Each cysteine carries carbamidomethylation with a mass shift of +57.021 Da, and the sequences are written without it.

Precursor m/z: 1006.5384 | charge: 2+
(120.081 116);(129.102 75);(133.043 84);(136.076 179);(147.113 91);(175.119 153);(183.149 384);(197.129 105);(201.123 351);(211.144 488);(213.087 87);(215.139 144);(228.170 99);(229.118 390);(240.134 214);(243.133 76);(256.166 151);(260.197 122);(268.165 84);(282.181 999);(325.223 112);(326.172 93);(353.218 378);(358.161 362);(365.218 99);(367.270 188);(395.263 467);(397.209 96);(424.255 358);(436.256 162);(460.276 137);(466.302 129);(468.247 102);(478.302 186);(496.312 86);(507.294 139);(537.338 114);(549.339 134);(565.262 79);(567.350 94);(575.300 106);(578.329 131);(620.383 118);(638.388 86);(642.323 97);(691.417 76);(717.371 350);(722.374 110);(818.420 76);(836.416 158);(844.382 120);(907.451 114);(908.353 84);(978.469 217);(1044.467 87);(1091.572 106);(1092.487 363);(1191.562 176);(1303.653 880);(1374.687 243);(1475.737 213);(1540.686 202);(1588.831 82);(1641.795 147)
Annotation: 120.081 -> imm F; 129.102 -> y1-18; 147.113 -> y1; 240.134 -> b3; 256.166 -> int. LAA; 260.197 -> y2; 282.181 -> int. APL; 325.223 -> a4; 326.172 -> int. PDL; 353.218 -> b4; 395.263 -> int. PLAL; 397.209 -> int. APDL; 424.255 -> b5; 460.276 -> y4; 468.247 -> int. PDLAA; 496.312 -> int. PLALT; 537.338 -> b6; 567.350 -> int. PLALTA; 575.300 -> y5; 620.383 -> b7-18; 638.388 -> b7; 691.417 -> b8-18; 722.374 -> y6; 836.416 -> y7; 907.451 -> y8; 1091.572 -> y10; 1303.653 -> y12; 1374.687 -> y13; 1475.737 -> y14; 1588.831 -> y15
Rank 1: AAPLALTAPDLAANFDAELK
Reliability: almost certain, 99%
Modified residues: none
Mass error: -0.2 ppm
Bonds covered: 14 of 19
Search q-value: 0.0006
Protein: Nucleolar complex protein 4 homolog (LOC118262295, A0A2H1WWW0)
Location: 461-480
Species: Spodoptera frugiperda
Neutral mass: 2011.062 Da

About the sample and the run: Species in the dataset: Spodoptera frugiperda and Trichoplusia ni. Experimental condition: strain: Sf21; material: cells; extract: tryptic peptides, high pH reversed-phase prefractionated; method: MaxQuant Andromeda peak list, HCD FTMS. Digested with trypsin. Fragment peaks have been charge-reduced to 1+ wherever their charge could be determined.